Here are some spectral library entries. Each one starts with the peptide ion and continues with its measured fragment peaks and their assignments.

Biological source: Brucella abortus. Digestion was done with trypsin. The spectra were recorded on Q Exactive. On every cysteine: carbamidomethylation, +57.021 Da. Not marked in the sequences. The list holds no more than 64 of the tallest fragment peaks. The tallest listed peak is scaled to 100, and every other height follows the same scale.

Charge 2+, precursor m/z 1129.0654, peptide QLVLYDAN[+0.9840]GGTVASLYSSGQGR
150.892 ... 9
214.156 ... 29 "a2"
242.150 ... 43 "b2"
323.209 ... 16 "b3-H2O"
324.191 ... 15 "b3-NH3"
341.218 ... 100 "b3"
392.178 ... 11 "internal LYD"
417.219 ... 9 "y4"
436.295 ... 9 "b4-H2O"
437.279 ... 16 "b4-NH3"
454.301 ... 13 "b4"
591.283 ... 40 "y6"
617.363 ... 9 "b5"
754.341 ... 31 "y7"
867.431 ... 17 "y8"
954.462 ... 28 "y9"
1025.495 ... 55 "y10"
1120.541 ... 17 "prec-NH3++"
1124.550 ... 11 "y11"
1125.586 ... 11
1172.569 ... 9
1282.629 ... 17 "y13"
1339.661 ... 79 "y14"
1454.694 ... 69 "y15"
1525.718 ... 45 "y16"
1526.736 ... 53
1640.733 ... 71 "y17"
1803.849 ... 51 "y18"
1804.799 ... 45
1916.865 ... 42 "y19"
Assignment confidence: 0.99

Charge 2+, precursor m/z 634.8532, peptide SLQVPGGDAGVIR
136.076 ... 2
173.129 ... 15 "a2"
175.120 ... 3 "y1"
182.129 ... 2
183.114 ... 3 "b2-H2O"
200.140 ... 7 "internal QV-CO"
201.125 ... 16 "b2"
218.151 ... 2
228.135 ... 3 "internal QV"
288.170 ... 1
329.183 ... 28 "b3"
383.231 ... 2
421.232 ... 7 "y9++"
428.251 ... 4 "b4"
515.331 ... 14 "y5"
554.258 ... 2
744.399 ... 5 "y8"
823.442 ... 2 "y9-H2O"
824.432 ... 3 "y9-NH3"
841.455 ... 100 "y9"
940.523 ... 11 "y10"
1068.583 ... 2 "y11"
Assignment confidence: 0.99

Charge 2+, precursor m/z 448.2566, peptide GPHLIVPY
120.081 ... 31
136.077 ... 3 "immonium Y"
149.033 ... 23
150.046 ... 2
167.056 ... 10
168.056 ... 4
169.052 ... 3
170.061 ... 3
175.120 ... 6
217.097 ... 3
223.103 ... 5
224.066 ... 3
225.043 ... 4
226.042 ... 4
235.119 ... 7
251.150 ... 7
251.644 ... 7
274.131 ... 10 "b3-H2O"
279.135 ... 100 "y2"
288.204 ... 16
292.142 ... 17 "b3"
294.189 ... 4
308.184 ... 3
327.986 ... 3
342.021 ... 3
343.020 ... 2
344.017 ... 8
359.028 ... 4
360.029 ... 24
361.028 ... 38
362.027 ... 87
363.023 ... 8
377.231 ... 13 "a4"
389.195 ... 3
405.226 ... 26 "b4"
415.037 ... 4
459.272 ... 4
476.297 ... 9
490.315 ... 11 "a5"
502.278 ... 14
504.297 ... 18
518.309 ... 22 "b5"
589.384 ... 20 "a6"
615.363 ... 8
617.378 ... 20 "b6"
618.373 ... 3
631.344 ... 3
632.344 ... 10
747.371 ... 9
Assignment confidence: 0.90

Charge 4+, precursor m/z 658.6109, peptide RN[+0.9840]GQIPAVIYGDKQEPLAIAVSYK
129.103 ... 31 "y1-H2O"
136.076 ... 25 "immonium Y"
141.103 ... 13 "internal PA-CO"
147.114 ... 14 "y1"
157.135 ... 5
169.098 ... 33 "internal PA"
183.151 ... 7
185.159 ... 36
199.181 ... 7
211.278 ... 17
213.162 ... 18 "internal VI"
244.168 ... 14
268.168 ... 20 "internal PAV"
272.136 ... 40 "b2"
282.183 ... 6 "internal IPA"
310.179 ... 16 "y2"
334.178 ... 24 "b6++"
369.701 ... 6 "b7++"
397.209 ... 44 "y3"
419.236 ... 13 "b8++"
429.217 ... 12
457.215 ... 42 "b4"
481.295 ... 7 "y9++"
496.277 ... 22 "y4"
542.307 ... 37 "a5"
544.299 ... 7
558.264 ... 6
567.315 ... 59 "y5"
570.301 ... 100 "b5"
592.283 ... 7
650.371 ... 19
650.858 ... 43
680.398 ... 40 "y6"
721.325 ... 20
738.399 ... 89 "b7"
739.391 ... 35
751.435 ... 52 "y7"
759.924 ... 13 "y14++"
771.410 ... 6 "b14++"
809.464 ... 29 "a8"
811.925 ... 15
834.420 ... 6
835.929 ... 36 "b15++"
836.433 ... 42 "b15++ isotope"
836.945 ... 7
837.459 ... 87 "b8"
841.447 ... 44 "y15++"
847.449 ... 15
864.529 ... 15 "y8"
882.946 ... 29
897.987 ... 27 "y16++"
922.546 ... 7 "a9"
931.469 ... 5
932.500 ... 6 "b17-NH3++"
947.500 ... 13
948.022 ... 7
950.547 ... 34 "b9"
961.572 ... 50 "y9"
1002.500 ... 6
1090.612 ... 16 "y10"
1115.592 ... 5
1218.681 ... 7 "y11"
1264.688 ... 7
1335.647 ... 5
Assignment confidence: 0.99